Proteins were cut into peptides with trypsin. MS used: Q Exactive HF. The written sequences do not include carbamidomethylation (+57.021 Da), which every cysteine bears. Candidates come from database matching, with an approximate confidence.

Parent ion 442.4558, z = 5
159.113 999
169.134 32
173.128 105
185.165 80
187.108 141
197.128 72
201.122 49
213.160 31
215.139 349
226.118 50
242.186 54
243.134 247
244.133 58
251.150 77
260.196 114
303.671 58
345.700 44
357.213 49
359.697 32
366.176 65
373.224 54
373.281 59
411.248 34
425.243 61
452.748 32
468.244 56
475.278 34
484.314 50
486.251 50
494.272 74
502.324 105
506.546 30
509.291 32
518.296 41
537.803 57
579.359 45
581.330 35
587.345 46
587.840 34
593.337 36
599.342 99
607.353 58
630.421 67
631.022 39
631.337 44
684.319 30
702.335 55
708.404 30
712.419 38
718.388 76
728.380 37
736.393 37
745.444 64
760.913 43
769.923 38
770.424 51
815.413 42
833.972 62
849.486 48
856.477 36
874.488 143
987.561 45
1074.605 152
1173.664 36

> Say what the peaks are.
m/z 159.113: a2
m/z 215.139: internal-LE-28
m/z 243.134: internal-LE
m/z 1074.605: y9
m/z 874.488: y7
m/z 187.108: b2
m/z 260.196: y2
m/z 173.128: internal-SI-28
m/z 502.324: y4
m/z 185.165: internal-VL-28
m/z 251.150: internal-LH
m/z 494.272: internal-KDLH
m/z 630.421: y5
m/z 366.176: internal-DLH
m/z 745.444: y6
m/z 833.972: y14^2
m/z 373.281: y3
m/z 537.803: y9^2
m/z 242.186: y2-18
m/z 373.224: y6^2
m/z 770.424: y13^2 M+1
m/z 484.314: y4-18
m/z 357.213: internal-IKD
m/z 201.122: internal-SI
m/z 587.345: y10^2
m/z 987.561: y8
m/z 760.913: y13-18^2
m/z 518.296: b9^2
m/z 712.419: y12^2
m/z 769.923: y13^2
m/z 1173.664: y10
m/z 856.477: y7-18
m/z 475.278: y12^3
m/z 509.291: b9-18^2
m/z 213.160: internal-VL

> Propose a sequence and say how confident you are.
1. SVLEIKDLHVSIEDKEILK, 99%

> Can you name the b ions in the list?
b2 and b9.

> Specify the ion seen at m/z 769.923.
The peak at m/z 769.923 comes from y13^2, that is, the last 13 residues (DLHVSIEDKEILK), charge 2+.